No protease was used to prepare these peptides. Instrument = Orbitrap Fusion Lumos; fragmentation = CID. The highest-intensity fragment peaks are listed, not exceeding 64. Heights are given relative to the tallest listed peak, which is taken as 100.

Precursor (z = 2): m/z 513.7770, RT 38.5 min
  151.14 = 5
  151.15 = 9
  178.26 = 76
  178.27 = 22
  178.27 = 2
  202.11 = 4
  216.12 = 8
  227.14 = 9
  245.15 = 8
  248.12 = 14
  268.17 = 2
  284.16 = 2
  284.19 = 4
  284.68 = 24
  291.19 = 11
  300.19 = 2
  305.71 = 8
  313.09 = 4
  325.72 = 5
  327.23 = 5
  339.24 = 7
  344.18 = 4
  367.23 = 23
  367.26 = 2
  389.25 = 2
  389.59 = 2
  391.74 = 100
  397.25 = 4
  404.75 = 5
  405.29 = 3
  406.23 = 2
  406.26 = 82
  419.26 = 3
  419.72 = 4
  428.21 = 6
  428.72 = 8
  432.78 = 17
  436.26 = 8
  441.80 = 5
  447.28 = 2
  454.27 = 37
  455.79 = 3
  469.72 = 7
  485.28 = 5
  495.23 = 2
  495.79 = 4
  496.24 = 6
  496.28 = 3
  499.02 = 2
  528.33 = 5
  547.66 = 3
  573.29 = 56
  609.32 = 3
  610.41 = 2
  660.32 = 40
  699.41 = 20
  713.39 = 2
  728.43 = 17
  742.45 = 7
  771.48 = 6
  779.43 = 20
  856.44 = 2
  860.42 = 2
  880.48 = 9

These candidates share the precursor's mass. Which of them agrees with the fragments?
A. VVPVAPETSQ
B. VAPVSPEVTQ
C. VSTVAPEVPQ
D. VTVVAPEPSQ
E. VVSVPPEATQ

It is B, VAPVSPEVTQ.

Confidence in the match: 99%
Peaks accounted for:
- y2, 248.12
- y5, 573.29
- y6, 660.32
- y8, 856.44
- b3, 268.17
- b4, 367.23
- b5, 454.27
- b8, 779.43
- b9, 880.48
- b5-H2O, 436.26
- a4, 339.24
- internal PVS, 284.16
- internal PVSPEV, 609.32